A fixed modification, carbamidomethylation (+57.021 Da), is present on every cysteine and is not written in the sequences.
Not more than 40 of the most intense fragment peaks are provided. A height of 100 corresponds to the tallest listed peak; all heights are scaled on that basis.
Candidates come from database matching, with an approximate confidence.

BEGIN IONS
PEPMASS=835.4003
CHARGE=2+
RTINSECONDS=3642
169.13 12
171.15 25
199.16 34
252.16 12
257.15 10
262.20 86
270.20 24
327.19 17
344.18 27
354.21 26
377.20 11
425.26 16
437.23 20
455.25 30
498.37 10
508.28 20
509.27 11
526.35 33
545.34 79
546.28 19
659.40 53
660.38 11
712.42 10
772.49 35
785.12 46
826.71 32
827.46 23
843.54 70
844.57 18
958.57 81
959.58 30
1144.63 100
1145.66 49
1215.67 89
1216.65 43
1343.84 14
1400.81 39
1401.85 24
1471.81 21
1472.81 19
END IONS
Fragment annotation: 262.20 y(2) | 377.20 y(3) | 545.34 y(5) | 659.40 y(6) | 772.49 y(7) | 843.54 y(8) | 958.57 y(9) | 1144.63 y(10) | 1215.67 y(11) | 1343.84 y(12) | 1400.81 y(13) | 1471.81 y(14) | 785.12 y(15)++ | 199.16 b(2) | 270.20 b(3) | 327.19 b(4) | 455.25 b(5) | 526.35 b(6) | 712.42 b(7) | 252.16 b(3)-H2O | 437.23 b(5)-H2O | 508.28 b(6)-H2O | 171.15 a(2) | 498.37 a(6) | 826.71 precursor-H2O++ | 546.28 y(5) 13C | 660.38 y(6) 13C | 844.57 y(8) 13C | 959.58 y(9) 13C | 1145.66 y(10) 13C | 1216.65 y(11) 13C | 1401.85 y(13) 13C | 1472.81 y(14) 13C
Peptide: TPAGQAWDALNPADSR
Confidence in the match: near certain, 99%
Chemical formula: C71H108N22O25 | Bond coverage: 13 of 15 | Organism: Toxoplasma gondii | Neutral mass: 1668.786 Da

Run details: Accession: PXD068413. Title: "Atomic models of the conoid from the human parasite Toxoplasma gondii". Sample from Toxoplasma gondii. enzyme=trypsin. The instrument in this experiment was Orbitrap Eclipse. Fragment masses are of low resolution, good to about 0.5 m/z.